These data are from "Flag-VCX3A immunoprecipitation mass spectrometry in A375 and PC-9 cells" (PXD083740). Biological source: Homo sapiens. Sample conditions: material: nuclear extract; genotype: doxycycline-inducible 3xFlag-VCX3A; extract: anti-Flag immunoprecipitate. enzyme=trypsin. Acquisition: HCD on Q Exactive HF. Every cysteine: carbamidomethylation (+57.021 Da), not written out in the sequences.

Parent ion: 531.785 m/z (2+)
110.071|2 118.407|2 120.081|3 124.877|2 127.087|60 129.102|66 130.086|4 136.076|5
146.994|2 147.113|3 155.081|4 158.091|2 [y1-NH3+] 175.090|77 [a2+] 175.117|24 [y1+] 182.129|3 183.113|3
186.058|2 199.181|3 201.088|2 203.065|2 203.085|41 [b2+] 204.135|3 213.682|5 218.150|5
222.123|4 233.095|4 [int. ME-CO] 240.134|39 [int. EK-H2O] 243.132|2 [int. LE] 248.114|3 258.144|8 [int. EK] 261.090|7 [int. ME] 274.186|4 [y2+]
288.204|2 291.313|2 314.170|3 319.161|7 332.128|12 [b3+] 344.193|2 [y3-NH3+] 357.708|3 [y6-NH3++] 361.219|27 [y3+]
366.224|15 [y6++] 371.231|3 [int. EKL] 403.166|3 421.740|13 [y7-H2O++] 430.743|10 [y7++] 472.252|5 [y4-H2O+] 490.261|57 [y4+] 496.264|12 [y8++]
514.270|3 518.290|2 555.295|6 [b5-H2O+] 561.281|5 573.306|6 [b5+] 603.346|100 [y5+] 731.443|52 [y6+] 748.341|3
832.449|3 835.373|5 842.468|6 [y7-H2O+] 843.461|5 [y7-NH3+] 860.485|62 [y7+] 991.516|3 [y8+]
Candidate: AMEKLESVR [0.99]
Chemical formula: C44H79N13O15S
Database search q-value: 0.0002
Protein: Structural maintenance of chromosomes protein 1A (SMC1A, Q14683)
Position in protein: 1027-1035
Organism: Homo sapiens
Neutral mass: 1061.555 Da
Residues whose order the peaks leave open: none